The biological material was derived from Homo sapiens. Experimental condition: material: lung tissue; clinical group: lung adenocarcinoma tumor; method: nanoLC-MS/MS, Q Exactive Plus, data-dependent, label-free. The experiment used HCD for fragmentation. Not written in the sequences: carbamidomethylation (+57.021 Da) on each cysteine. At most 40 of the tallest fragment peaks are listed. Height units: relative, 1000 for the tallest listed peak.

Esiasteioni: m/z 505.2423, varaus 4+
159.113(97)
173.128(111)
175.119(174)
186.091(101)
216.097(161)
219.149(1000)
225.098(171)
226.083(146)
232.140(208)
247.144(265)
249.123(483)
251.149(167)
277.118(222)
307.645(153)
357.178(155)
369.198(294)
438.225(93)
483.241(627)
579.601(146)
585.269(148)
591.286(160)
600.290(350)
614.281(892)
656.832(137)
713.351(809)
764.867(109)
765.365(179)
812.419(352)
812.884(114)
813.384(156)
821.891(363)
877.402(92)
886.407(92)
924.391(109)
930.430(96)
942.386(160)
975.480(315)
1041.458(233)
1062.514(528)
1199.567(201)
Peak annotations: 175.119: y1, 232.140: y2, 369.198: y3, 483.241: y4, 614.281: y5, 307.645: y5++, 713.351: y6, 357.178: y6++, 812.419: y7, 975.480: y8, 1062.514: y9, 1199.567: y10, 600.290: y10++, 656.832: y11++, 438.225: y11+++, 764.867: y13++, 821.891: y14++, 886.407: y15++, 247.144: b2, 812.884: y14-H2O++, 813.384: y14-NH3++, 877.402: y15-H2O++, 219.149: a2, 216.097: int(NT), 225.098: int(HS), 249.123: int(FE-CO), 251.149: int(LH), 277.118: int(FE), 765.365: y13++ isotope
Top hit: VFENTDLHSYVVMNHGR, 99%
Mods: none | Elemental formula: C88H132N26O27S | Error: -3.7 ppm | Bond coverage: 14 of 16 | Organism: Homo sapiens | Precursor neutral mass: 2016.940 Da